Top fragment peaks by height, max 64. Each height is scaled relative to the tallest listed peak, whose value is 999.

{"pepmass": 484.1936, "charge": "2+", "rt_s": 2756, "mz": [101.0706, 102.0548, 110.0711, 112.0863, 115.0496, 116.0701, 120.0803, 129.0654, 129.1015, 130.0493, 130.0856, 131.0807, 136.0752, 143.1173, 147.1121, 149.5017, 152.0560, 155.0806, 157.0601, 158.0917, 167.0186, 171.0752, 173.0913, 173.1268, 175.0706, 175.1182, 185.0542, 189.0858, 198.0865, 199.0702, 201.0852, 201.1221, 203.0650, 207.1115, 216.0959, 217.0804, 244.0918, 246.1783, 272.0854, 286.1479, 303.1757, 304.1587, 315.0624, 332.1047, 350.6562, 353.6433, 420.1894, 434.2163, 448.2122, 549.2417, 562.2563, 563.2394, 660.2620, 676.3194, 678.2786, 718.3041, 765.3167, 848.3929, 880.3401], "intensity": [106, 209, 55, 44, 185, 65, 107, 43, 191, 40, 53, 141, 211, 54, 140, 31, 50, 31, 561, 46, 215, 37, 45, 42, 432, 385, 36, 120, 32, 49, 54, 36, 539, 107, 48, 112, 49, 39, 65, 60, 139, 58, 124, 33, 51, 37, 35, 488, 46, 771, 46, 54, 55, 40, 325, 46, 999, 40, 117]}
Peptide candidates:
  SDSEDMQR	firm, 99%
Modifications: none; Chemical formula: C35H58N12O18S; Calculated monoisotopic mass: 966.3713 Da; Mass error: +1.4 ppm; Bond coverage: 7 of 7; Species: Vibrio cholerae; Precursor neutral mass: 966.373 Da; Order taken from the database: none
Fragment matches: Imm-Q 101.07, Imm-E 102.05, Imm-R-NH3 112.09, y1-NH3 158.09, a2 175.07, y1 175.12, b2-H2O 185.05, int. SE-CO 189.09, int. SE-H2O 199.07, b2 203.07, int. SE 217.08, b3-H2O 272.09, y2-NH3 286.15, y2 303.18, int. DSE 332.10, y3 434.22, y4 549.24, y5 678.28, y6 765.32, y7 880.34

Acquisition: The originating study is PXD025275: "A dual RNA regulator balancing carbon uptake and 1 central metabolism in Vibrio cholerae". In terms of species, the sample is from Vibrio cholerae O1 biovar El Tor str. N16961. Recorded for this sample: material: cell lysate immunoprecipitate; genotype: wild type with SPA-tagged vcdP over-expression plasmid; treatment: anti-FLAG pull-down; medium: LB; time: mid-log phase. Proteins were cut into peptides with trypsin. Mass spectrometer: Q Exactive Plus. Fragmentation method: HCD.